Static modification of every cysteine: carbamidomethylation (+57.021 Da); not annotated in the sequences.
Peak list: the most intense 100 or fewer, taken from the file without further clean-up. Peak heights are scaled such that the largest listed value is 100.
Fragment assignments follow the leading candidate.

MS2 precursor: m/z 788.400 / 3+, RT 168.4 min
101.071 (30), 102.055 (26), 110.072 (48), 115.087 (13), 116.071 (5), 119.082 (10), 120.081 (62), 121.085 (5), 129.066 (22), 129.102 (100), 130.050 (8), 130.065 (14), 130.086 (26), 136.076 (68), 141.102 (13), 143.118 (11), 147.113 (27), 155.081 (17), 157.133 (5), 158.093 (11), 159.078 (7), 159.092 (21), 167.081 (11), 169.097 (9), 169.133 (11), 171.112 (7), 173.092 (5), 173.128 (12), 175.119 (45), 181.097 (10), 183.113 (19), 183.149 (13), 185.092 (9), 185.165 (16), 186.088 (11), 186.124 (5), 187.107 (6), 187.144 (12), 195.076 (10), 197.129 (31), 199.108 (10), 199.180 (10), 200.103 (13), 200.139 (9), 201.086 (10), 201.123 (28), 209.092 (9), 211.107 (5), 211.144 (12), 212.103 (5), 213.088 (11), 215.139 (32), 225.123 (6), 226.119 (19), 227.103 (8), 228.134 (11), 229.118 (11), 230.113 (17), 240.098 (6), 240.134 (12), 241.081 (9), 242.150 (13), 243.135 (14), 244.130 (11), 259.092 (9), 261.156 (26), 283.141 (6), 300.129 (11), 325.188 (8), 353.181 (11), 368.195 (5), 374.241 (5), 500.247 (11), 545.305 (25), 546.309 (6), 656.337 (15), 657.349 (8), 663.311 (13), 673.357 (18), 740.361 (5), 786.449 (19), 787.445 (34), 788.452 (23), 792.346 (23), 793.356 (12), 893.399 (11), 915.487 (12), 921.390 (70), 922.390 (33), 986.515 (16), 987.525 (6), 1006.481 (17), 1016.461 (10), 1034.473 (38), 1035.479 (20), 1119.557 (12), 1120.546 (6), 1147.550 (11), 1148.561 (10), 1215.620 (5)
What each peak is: 101.071 is imm Q; 102.055 is a1; 129.102 is y1-H2O; 130.086 is y1-NH3; 136.076 is imm Y; 147.113 is y1; 244.130 is y2-NH3; 261.156 is y2; 300.129 is internal-QGN; 374.241 is y3; 500.247 is b4; 545.305 is y5; 546.309 is y5 13C; 656.337 is y6-NH3; 663.311 is b5; 673.357 is y6; 786.449 is y7; 787.445 is y7 13C; 788.452 is y7 13C2; 792.346 is b6; 793.356 is b6 13C; 893.399 is a7; 915.487 is y8; 921.390 is b7; 922.390 is b7 13C; 986.515 is y9; 987.525 is y9 13C; 1006.481 is a8; 1016.461 is b8-H2O; 1034.473 is b8; 1035.479 is b8 13C; 1147.550 is b9; 1148.561 is b9 13C; 1215.620 is y11
Best hit: ERDVYEELLTQAEIQGNINK at M+1, probability 0.90
Share of listed intensity explained: 48%
Bond coverage: 14 of 19
Protein: Ras GTPase-activating-like protein IQGAP1 (IQGAP1, P46940)
Residues: 283-302
Residues the ladder does not order: E1-V4, T10-Q11, G16-N17

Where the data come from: Sample origin: Homo sapiens. The sample: strain: HUVEC (primary human umbilical vein endothelial cells); material: endothelial cells; treatment: interleukin 1-beta; extract: cytoplasmic fraction; method: Q Exactive, data-dependent acquisition, label-free. Digestion: trypsin. Peptide fragmentation: HCD.